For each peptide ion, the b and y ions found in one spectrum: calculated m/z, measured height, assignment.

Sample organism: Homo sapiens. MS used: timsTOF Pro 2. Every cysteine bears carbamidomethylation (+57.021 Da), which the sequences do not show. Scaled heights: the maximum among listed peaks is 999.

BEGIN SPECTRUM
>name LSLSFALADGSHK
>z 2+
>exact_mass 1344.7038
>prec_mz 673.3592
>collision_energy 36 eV
mz	RelativeIntensity	Annotation
798.41	999	y8
543.25	915	y5
614.29	740	y6
727.37	715	y7
548.31	434	b5
428.23	405	y4
619.34	401	b6
401.24	397	b4
1232.63	397	y12
945.48	365	y9
803.47	354	b8
1032.51	295	y10
371.20	292	y3
314.21	204	b3
1145.59	106	y11
732.43	98	b7
END SPECTRUM

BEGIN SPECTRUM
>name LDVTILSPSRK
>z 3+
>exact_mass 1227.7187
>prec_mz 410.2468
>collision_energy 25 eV
mz	RelativeIntensity	Annotation
558.32	999	y10^2+
574.33	964	y5
687.41	889	y6
451.28	801	y8^2+
487.30	598	y4
429.23	563	b4
390.25	453	y3
901.55	407	y8
800.50	308	y7
END SPECTRUM

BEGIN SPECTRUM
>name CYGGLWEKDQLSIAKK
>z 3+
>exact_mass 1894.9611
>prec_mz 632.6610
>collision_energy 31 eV
mz	RelativeIntensity	Annotation
515.82	999	y9^2+
1030.63	948	y9
775.87	932	b13^2+
394.26	752	y7^2+
787.50	741	y7
758.43	589	y13^2+
451.77	578	y8^2+
902.53	410	y8
866.35	393	b7
END SPECTRUM

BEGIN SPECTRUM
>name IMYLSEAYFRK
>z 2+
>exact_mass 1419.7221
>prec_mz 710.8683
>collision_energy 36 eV
mz	RelativeIntensity	Annotation
900.46	999	y7
613.35	663	y4
408.20	566	b3
1013.54	411	y8
813.43	377	y6
450.28	297	y3
1176.60	272	y9
245.13	239	b2
521.28	225	b4
1307.65	222	y10
808.39	216	b7
684.38	214	y5
737.35	97	b6
END SPECTRUM

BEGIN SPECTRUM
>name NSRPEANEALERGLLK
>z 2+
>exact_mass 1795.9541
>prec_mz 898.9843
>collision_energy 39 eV
mz	RelativeIntensity	Annotation
969.44	999	b9
1211.57	999	b11
584.28	869	b5
898.40	842	b8
899.57	321	y8
1439.79	295	y13
END SPECTRUM

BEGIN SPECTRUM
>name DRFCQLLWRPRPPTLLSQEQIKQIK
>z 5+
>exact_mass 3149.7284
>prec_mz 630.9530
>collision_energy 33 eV
mz	RelativeIntensity	Annotation
629.43	999	y5
757.49	929	y6
260.20	846	y2
388.26	604	y3
579.23	579	b4
933.46	541	b7
1261.66	509	b20^2+
1366.77	509	y22^2+
707.29	477	b5
886.54	477	y7
1275.64	407	b9
516.35	280	y4
820.38	210	b6
443.77	57	y7^2+
END SPECTRUM

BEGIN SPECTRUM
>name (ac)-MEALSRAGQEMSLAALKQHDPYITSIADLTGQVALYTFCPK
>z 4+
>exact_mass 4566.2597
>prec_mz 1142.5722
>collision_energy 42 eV
mz	RelativeIntensity	Annotation
652.31	999	y5
928.46	958	y7
551.26	856	y4
979.50	843	b18^2+
815.38	781	y6
404.20	673	y3
1442.72	666	b26^2+
558.26	578	b10^2+
667.30	571	b12^2+
1478.24	557	b27^2+
749.39	544	y13^2+
794.88	544	b15^2+
1283.65	530	y11
1292.14	476	b23^2+
898.97	469	y16^2+
1098.57	449	y9
986.47	374	b9
1497.78	313	y13
1683.84	285	y15
1105.54	238	b20^2+
1384.69	190	y12
999.50	75	y8
END SPECTRUM

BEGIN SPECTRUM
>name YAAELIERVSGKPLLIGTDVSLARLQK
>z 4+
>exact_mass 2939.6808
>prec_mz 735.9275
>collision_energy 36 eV
mz	RelativeIntensity	Annotation
594.34	999	y11^2+
998.10	658	y19^2+
515.31	544	y9^2+
615.39	528	y5
812.49	503	y15^2+
235.11	483	b2
650.88	475	y12^2+
457.79	455	y8^2+
764.43	439	b14^2+
1187.67	439	y11
707.42	402	y13^2+
728.48	386	y6
473.75	378	b8^2+
548.27	378	b5
1045.57	374	b9
906.02	366	b17^2+
1014.06	366	b19^2+
1107.11	361	b21^2+
1130.65	361	y10
905.05	353	y17^2+
408.26	349	y7^2+
435.19	345	b4
1413.84	325	y13
659.36	313	b12^2+
815.51	309	y7
956.55	305	b18^2+
946.50	280	b8
876.54	268	y16^2+
914.58	268	y8
1063.60	264	b20^2+
544.36	207	y4
1317.72	158	b12
1029.61	134	y9
1132.60	89	b10
1140.67	89	y21^2+
END SPECTRUM

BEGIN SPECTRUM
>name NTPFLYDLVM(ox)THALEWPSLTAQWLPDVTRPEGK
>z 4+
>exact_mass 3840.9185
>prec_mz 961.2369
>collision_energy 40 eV
mz	RelativeIntensity	Annotation
1063.55	999	b9
649.35	839	y11^2+
1210.58	719	b10
855.96	657	y15^2+
216.10	639	b2
948.00	605	y17^2+
1111.61	594	y10
1422.71	594	b24^2+
430.23	571	y4
1066.51	565	b18^2+
499.77	554	y9^2+
748.90	548	y13^2+
573.30	514	b5
1197.63	462	y21^2+
998.53	417	y9
736.37	400	b6
1041.04	388	y18^2+
1316.68	342	y23^2+
460.22	325	b4
901.47	320	y8
964.48	257	b8
1297.69	257	y11
END SPECTRUM

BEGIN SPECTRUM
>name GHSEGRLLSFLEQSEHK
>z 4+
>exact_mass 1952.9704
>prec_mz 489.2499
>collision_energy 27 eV
mz	RelativeIntensity	Annotation
599.32	999	b11^2+
609.31	789	y10^2+
542.78	783	b10^2+
425.73	752	b8^2+
411.16	598	b4
469.25	598	b9^2+
500.25	542	y4
628.30	518	y5
870.43	500	y7
836.94	469	y14^2+
771.39	432	b14^2+
937.48	382	b9
757.35	333	y6
413.21	308	y3
850.45	308	b8
END SPECTRUM

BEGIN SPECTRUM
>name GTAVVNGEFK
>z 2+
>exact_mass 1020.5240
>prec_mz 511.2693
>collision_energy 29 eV
mz	RelativeIntensity	Annotation
693.36	999	y6
863.46	366	y8
792.43	349	y7
294.18	300	y2
728.36	280	b8
423.22	228	y3
480.25	191	y4
329.18	174	b4
594.29	101	y5
END SPECTRUM

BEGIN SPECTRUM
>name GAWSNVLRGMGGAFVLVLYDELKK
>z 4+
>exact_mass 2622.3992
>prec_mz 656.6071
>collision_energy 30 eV
mz	RelativeIntensity	Annotation
504.29	999	y8^2+
454.76	958	y7^2+
908.51	940	y7
610.37	818	y10^2+
776.44	701	y14^2+
632.36	666	y5
560.83	660	y9^2+
315.15	648	b3
275.21	619	y2
1007.58	614	y8
1111.62	602	y20^2+
442.74	584	b8^2+
615.29	514	b6
402.18	497	b4
517.33	473	y4
388.29	467	y3
795.42	444	y6
1257.62	362	b13
1219.73	292	y10
941.50	240	b9
1120.66	146	y9
1129.56	140	b11
END SPECTRUM